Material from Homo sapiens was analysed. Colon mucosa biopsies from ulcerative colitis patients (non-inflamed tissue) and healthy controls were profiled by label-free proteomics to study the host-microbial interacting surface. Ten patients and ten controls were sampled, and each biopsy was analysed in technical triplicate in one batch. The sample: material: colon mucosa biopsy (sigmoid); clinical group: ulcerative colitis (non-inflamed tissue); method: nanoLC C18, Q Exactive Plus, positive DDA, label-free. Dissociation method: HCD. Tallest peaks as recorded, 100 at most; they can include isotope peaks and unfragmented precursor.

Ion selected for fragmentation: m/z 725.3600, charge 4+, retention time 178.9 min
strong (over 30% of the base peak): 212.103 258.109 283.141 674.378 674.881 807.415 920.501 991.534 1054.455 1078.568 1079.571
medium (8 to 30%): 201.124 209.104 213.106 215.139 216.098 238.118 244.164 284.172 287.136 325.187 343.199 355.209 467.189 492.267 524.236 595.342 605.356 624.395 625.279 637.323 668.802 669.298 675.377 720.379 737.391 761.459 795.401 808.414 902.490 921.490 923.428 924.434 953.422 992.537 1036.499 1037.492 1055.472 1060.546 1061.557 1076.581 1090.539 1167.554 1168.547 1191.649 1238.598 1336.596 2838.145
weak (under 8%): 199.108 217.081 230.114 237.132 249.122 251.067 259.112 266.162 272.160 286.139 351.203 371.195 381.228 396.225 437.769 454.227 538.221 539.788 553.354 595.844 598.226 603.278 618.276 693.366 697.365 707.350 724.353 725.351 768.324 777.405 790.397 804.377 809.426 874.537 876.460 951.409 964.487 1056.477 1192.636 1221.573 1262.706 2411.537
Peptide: ADALTNAVAHVDDMPNALSALSDLHAHK picked at isotope +1 (prob. 50%); else ADALTNAVAHVDDMPN[Deamidated]ALSALSDLHAHK (prob. 35%); else ADALTN[Deamidated]AVAHVDDMPNALSALSDLHAHK (prob. 5%)
Precursor neutral mass: 2897.411 Da (M+1 peak)
Marked peaks (best match): y10 1078.568, y7 807.415, b3 258.109, y10 isotope 1079.571, y9 991.534, int. PNA 283.141, y8 920.501, y5 605.356, y11 1191.649, y4 492.267, y7 isotope 808.414, y6 720.379, y2 284.172, y10-H2O 1060.546, y3 355.209, a4 343.199, int. HVDD 467.189, y14++ 737.391, y9 isotope 992.537, int. TNA 287.136, y10-H2O isotope 1061.557, y8-H2O 902.490, b3 isotope 259.112, y27++++ 707.350, y12 1262.706, b4 371.195, b10 964.487, y7-NH3 790.397, b5-H2O 454.227, y10++ 539.788, a3 230.114, int. PNAL 396.225, int. ALS 272.160, y2-H2O 266.162